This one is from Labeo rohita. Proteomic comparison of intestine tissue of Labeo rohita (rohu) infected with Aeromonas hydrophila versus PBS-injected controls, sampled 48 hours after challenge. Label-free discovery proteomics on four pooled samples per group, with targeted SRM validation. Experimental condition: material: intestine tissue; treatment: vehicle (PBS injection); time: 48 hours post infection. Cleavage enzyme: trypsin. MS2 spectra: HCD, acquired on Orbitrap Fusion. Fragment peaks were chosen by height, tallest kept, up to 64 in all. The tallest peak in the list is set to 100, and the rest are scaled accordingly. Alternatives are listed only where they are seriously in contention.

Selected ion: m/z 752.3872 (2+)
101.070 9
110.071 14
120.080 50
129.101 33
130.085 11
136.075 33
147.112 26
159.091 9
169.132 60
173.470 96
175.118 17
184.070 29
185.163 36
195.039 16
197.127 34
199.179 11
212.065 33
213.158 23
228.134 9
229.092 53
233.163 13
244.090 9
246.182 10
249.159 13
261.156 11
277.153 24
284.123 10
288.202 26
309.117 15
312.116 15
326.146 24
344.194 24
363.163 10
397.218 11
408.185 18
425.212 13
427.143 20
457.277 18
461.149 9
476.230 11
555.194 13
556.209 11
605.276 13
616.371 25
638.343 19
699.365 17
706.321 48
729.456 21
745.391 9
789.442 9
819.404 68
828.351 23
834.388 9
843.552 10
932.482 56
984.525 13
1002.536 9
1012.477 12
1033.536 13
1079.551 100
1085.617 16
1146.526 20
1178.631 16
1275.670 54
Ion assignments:
1079.551 y9
819.404 y7
169.132 internal PV-CO
932.482 y8
1275.670 y11
229.092 b2
120.080 Imm-F
706.321 y6
197.127 internal PV
212.065 b2-NH3
129.101 y1-H2O
147.112 y1
344.194 internal PVF
326.146 b3
638.343 y11²⁺
408.185 b4-NH3
457.277 internal PVFL
1178.631 y10
309.117 b3-NH3
605.276 y5
233.163 internal FL-CO
425.212 b4
130.085 y1-NH3
261.156 internal FL
397.218 a4
476.230 y4
246.182 y2
461.149 internal TEDD
Best hit: NNPVFLITEDDVK
Confidence: firm, 99%
PTMs: none
Formula: C67H106N16O23
Theoretical neutral mass: 1502.7617 Da
Error: -1.2 ppm
Explained intensity: 56%
Bond coverage: 10 of 12
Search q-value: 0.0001
Protein match: E3 UFM1-protein ligase 1 (ROHU_009243, A0A498MAA7)
Residues: 389-401
Species: Labeo rohita
Residues whose order the peaks leave open: none